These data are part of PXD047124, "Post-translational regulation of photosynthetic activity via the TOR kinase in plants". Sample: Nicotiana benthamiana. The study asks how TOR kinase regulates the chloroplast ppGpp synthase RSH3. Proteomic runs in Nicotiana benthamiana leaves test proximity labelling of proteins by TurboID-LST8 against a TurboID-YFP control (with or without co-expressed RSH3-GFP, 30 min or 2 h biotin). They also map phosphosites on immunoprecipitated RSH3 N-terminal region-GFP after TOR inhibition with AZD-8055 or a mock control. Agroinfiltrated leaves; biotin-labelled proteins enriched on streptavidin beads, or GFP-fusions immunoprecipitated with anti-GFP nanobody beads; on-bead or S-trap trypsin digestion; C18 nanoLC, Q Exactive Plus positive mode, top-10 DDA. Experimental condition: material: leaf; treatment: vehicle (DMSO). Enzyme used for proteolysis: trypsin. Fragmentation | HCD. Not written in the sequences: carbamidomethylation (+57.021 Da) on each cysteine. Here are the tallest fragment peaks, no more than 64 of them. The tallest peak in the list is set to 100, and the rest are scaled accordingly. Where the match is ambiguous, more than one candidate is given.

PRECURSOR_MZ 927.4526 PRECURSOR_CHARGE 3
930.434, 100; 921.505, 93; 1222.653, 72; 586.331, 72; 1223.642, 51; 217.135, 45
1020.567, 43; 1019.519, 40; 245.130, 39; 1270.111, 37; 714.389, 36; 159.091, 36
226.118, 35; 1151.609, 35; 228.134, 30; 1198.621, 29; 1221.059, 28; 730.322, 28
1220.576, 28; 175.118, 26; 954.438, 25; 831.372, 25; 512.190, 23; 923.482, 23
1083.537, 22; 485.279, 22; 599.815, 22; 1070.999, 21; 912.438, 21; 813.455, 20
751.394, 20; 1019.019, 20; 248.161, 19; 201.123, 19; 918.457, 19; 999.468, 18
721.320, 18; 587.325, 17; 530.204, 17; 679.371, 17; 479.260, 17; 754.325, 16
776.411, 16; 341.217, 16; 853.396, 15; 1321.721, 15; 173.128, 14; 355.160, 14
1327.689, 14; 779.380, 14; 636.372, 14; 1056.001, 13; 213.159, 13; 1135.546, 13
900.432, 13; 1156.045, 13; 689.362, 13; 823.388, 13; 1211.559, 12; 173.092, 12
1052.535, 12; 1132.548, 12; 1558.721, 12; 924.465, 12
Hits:
1. KQ(deam)ETVEDVPCGNTVAMVGLDQFITK: moderate, 75%
2. something else: very weak, 25%
Annotated peaks:
y2: 248.161
y5: 636.372
y6: 751.394
y8: 921.505
y9: 1020.567
y10: 1151.609
y11: 1222.653
y12: 1321.721
b7: 831.372
b8: 930.434
b13²⁺: 730.322
b14: 1558.721
b8-H2O: 912.438
b13-H2O²⁺: 721.320
internal-PCGNT: 530.204